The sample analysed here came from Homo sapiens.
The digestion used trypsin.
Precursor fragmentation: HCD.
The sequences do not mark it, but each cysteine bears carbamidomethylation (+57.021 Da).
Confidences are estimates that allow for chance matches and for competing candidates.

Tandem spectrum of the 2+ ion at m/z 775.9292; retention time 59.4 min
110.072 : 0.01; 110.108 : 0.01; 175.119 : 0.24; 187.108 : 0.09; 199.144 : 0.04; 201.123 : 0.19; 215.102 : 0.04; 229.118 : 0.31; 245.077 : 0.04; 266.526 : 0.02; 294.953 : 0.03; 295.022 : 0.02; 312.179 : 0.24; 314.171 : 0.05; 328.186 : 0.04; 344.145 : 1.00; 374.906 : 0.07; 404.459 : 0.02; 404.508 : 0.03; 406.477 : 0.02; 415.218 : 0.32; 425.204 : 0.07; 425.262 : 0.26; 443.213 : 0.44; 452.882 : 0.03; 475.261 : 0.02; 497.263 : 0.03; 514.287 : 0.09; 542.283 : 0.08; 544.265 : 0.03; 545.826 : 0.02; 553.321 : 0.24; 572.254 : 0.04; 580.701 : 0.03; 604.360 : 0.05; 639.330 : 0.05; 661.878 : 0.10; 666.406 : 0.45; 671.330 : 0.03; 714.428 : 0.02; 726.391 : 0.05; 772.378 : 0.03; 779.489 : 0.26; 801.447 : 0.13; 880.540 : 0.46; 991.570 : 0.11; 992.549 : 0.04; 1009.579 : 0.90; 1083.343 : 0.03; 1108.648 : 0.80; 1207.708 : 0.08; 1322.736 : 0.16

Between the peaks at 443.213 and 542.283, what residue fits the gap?
The match is valine (V): gap 99.070, residue mass 99.068.

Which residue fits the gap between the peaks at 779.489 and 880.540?
The spacing comes out at 101.051. That corresponds to threonine (T), residue mass 101.048.

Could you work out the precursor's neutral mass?
First m/z − 1.00728, then × 2: 1549.844 Da.

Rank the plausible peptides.
VEDVVETLLQLHR - confident, 99%

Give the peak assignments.
imm(H) (110.072), y1 (175.119), internal DV-CO (187.108), internal VV (199.144), a2 (201.123), internal DV (215.102), b2 (229.118), internal ED (245.077), y2 (312.179), internal DVV (314.171), internal VVE (328.186), b3 (344.145), a4 (415.218), b4-H2O (425.204), y3 (425.262), b4 (443.213), a5 (514.287), b5 (542.283), y9-H2O²⁺ (545.826), y4 (553.321), y10²⁺ (604.360), y11²⁺ (661.878), y5 (666.406), b6 (671.330), y12²⁺ (726.391), b7 (772.378), y6 (779.489), y7 (880.540), y8-H2O (991.570), y8-NH3 (992.549), y8 (1009.579), y9 (1108.648), y10 (1207.708), y11 (1322.736)

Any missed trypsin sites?
No.